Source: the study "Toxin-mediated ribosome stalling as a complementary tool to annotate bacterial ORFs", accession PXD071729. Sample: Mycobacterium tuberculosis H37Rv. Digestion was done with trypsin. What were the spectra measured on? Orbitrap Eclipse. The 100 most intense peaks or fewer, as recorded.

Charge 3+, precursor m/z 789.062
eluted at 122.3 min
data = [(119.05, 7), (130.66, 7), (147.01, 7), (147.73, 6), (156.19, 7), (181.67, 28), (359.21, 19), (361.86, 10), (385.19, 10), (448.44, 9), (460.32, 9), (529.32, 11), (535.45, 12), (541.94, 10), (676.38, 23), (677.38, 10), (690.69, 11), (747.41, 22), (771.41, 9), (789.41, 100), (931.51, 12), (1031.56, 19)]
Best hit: IDANYEPWTMLGNLAFGLPSR
Confidence: strong
Theoretical neutral mass: 2364.1573 Da
Protein match: Phthiodiolone/phenolphthiodiolone dimycocerosates ketoreductase (Rv2951c, P9WIB7)
Organism: Mycobacterium tuberculosis
Order not fixed by the main ion series: I1-L11, G12-L14, G17-L18, P19-R21
Identified fragments:
ion	m/z
y3	359.21
y5	529.32
y6	676.38
y7	747.41
y10	1031.56
y6 13C	677.38